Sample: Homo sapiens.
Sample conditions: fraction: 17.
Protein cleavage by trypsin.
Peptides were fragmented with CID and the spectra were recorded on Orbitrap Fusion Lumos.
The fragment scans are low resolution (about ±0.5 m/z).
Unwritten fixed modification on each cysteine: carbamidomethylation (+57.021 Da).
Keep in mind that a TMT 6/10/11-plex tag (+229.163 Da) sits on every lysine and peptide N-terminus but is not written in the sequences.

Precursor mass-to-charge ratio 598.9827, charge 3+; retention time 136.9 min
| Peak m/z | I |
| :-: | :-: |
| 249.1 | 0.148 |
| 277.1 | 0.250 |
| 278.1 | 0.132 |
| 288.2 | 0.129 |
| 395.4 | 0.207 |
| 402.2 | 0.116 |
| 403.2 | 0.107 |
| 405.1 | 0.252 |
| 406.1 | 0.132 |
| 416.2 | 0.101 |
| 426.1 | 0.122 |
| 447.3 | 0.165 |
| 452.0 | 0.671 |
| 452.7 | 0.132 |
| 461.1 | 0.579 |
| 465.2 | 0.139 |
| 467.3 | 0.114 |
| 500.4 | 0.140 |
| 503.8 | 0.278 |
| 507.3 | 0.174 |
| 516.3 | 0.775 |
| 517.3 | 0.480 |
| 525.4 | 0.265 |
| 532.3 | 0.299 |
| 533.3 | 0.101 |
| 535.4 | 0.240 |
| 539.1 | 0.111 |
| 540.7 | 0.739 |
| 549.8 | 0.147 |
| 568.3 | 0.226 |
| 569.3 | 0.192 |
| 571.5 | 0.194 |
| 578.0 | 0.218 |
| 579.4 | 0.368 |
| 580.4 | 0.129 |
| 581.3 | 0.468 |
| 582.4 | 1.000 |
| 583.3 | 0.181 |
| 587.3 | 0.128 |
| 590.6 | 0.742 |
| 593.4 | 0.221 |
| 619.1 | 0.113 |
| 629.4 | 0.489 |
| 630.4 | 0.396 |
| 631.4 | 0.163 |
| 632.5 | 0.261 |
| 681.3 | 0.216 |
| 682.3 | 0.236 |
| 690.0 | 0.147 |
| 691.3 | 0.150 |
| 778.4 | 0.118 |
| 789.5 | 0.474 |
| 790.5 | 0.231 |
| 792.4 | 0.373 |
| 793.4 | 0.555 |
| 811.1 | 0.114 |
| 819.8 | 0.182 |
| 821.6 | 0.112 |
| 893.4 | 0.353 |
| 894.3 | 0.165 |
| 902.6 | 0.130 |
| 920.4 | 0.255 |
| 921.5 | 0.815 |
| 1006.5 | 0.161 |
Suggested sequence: MAFPLLDM(+15.99)VDLER
Chance of being right: 0.90
Mods: oxidation on M8
Intensity explained: 25%
Backbone bonds with an ion: 8 of 12
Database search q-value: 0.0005
Protein's organism: Homo sapiens
Neutral mass: 1793.926 Da
Order not fixed by the main ion series: M1-A2, P4-L5, M8-V9, L11-E12
Peak annotations: 447.3 -> y7++; 452.0 -> b6++; 503.8 -> y8++; 532.3 -> y4; 533.3 -> y4 M+1; 579.4 -> b3; 580.4 -> b3 M+1; 632.5 -> b9++; 682.3 -> y11++; 690.0 -> b10++; 778.4 -> y6; 789.5 -> b5; 790.5 -> b5 M+1; 811.1 -> b12++; 893.4 -> y7; 894.3 -> y7 M+1; 902.6 -> b6; 1006.5 -> y8